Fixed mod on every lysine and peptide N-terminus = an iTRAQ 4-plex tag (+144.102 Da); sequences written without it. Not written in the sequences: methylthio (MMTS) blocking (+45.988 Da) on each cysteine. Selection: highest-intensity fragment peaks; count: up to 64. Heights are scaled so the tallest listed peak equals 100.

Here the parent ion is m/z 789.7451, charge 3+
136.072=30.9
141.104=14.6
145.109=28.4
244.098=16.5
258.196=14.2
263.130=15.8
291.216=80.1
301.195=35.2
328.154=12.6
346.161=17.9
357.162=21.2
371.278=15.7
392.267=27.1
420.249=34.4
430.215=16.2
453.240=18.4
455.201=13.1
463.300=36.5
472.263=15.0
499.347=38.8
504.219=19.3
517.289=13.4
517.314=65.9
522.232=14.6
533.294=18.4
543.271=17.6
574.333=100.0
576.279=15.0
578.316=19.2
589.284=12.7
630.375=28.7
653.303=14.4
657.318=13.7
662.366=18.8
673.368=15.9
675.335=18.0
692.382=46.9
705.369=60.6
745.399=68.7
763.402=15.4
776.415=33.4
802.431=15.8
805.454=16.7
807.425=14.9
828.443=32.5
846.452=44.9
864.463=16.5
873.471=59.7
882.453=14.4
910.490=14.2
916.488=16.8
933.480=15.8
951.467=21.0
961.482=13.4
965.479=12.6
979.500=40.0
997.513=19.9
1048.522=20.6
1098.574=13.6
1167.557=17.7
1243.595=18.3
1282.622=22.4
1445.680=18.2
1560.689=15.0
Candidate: ILQMDTPFTQDQINDATK
ID confidence: 0.99
Chemical formula: C97[13C]6H167N25[15N]2O34S; Calculated monoisotopic mass: 2366.2031 Da; Mass error: +4.4 ppm; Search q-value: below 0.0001; Protein's organism: Acidithiobacillus ferrooxidans; Measured neutral mass: 2366.213 Da; Stretches of unproven order: Q3-M4, P7-Q10, D11-Q12
Fragment ions:
  145.11 intact tag
  258.20 b1
  291.22 y1
  371.28 b2
  392.27 y2
  463.30 y3
  578.32 y4
  630.38 b4
  675.34 y5-NH3
  692.38 y5
  745.40 b5
  805.45 y6
  828.44 b6-H2O
  846.45 b6
  916.49 y7-NH3
  1048.52 y8

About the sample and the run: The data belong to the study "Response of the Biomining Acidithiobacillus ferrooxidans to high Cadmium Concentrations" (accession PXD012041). This sample is of Acidithiobacillus ferrooxidans ATCC 53993 origin. Sample conditions: strain: ATCC 53993; material: cells; itraq mix: control (114), adapted to 100 mM CdSO4 (115), 60 min shock in 75 mM CdSO4 (116). Enzymatic digestion was performed using trypsin. The data come from TripleTOF 5600.